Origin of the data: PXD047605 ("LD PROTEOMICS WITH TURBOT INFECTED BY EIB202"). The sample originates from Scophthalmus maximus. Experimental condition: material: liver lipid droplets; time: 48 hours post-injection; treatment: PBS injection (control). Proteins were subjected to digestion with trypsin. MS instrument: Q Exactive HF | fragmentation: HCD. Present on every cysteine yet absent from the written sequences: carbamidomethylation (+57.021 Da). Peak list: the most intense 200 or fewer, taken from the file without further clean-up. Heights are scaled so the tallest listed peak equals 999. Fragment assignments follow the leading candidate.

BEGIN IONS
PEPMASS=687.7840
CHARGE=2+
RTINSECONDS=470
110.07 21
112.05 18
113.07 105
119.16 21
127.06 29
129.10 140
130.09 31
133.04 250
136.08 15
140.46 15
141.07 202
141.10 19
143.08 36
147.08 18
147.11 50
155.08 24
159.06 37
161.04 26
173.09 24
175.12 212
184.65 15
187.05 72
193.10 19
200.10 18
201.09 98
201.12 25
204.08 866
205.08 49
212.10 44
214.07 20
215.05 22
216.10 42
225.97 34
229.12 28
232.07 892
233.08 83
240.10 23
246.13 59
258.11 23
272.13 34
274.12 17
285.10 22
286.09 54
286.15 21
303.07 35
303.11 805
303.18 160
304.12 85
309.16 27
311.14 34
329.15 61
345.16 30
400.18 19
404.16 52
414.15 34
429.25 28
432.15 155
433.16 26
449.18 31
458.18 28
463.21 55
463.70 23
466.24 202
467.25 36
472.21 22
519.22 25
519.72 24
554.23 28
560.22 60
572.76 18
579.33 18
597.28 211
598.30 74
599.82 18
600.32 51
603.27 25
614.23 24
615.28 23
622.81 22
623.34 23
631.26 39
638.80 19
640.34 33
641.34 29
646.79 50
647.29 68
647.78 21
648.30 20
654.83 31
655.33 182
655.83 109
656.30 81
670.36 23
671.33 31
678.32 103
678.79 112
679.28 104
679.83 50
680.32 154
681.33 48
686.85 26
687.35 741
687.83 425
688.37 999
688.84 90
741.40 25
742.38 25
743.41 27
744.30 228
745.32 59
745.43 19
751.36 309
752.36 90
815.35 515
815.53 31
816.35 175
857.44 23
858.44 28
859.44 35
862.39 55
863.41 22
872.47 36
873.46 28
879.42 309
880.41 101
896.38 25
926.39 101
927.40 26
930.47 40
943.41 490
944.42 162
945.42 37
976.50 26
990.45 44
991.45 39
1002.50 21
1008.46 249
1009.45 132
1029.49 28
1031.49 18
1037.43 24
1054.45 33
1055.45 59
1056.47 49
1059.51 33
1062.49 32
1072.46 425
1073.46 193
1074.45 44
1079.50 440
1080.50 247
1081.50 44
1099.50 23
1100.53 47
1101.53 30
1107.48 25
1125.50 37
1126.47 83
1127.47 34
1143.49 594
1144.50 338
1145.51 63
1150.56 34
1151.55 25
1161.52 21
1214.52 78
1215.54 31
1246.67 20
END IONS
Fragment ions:
* 175.12 = y1 +R
* 303.18 = y2 +Q
* 466.24 = y3 +Y
* 597.28 = y4 +M
* 815.35 = y6 +AM(ox)
* 943.41 = y7 +Q
* 472.21 = y7 2+
* 1072.46 = y8 +E
* 1143.49 = y9 +A
* 1214.52 = y10 +A
* 232.07 = b2 +CA
* 303.11 = b3 +A
* 432.15 = b4 +E
* 560.22 = b5 +Q
* 631.26 = b6 +A
* 286.15 = y2-NH3
* 680.32 = y5-CH4SO
* 751.36 = y6-CH4SO
* 879.42 = y7-CH4SO
* 926.39 = y7-NH3
* 1008.46 = y8-CH4SO
* 1054.45 = y8-H2O
* 1079.50 = y9-CH4SO
* 1126.47 = y9-NH3
* 214.07 = b2-H2O
* 285.10 = b3-H2O
* 414.15 = b4-H2O
* 614.23 = b6-NH3
* 133.04 = a1
* 204.08 = a2
* 143.08 = internal-AA
* 173.09 = internal-AE-CO
* 200.10 = internal-QA
* 201.09 = internal-AE
* 272.13 = internal-AAE
* 329.15 = internal-AEQ
* 400.18 = internal-AAEQ
* 136.08 = Imm-Y
* 205.08 = a2 isotope
* 233.08 = b2 isotope
* 304.12 = b3 isotope
* 433.16 = b4 isotope
* 467.25 = y3 isotope
* 681.33 = y5-CH4SO isotope
* 752.36 = y6-CH4SO isotope
* 816.35 = y6 isotope
* 880.41 = y7-CH4SO isotope
* 944.42 = y7 isotope
* 945.42 = y7 2nd isotope
* 1009.45 = y8-CH4SO isotope
* 1073.46 = y8 isotope
* 1074.45 = y8 2nd isotope
* 1080.50 = y9-CH4SO isotope
* 1081.50 = y9-CH4SO 2nd isotope
* 1144.50 = y9 isotope
* 1145.51 = y9 2nd isotope
Best match: CAAEQAM(ox)MYQR
Probability: 0.98
PTMs: oxidation on M7
Precursor mass error: +0.6 ppm
Intensity explained: 60%
Backbone bonds with an ion: 10 of 10
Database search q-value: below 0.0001
Residues whose order the peaks leave open: none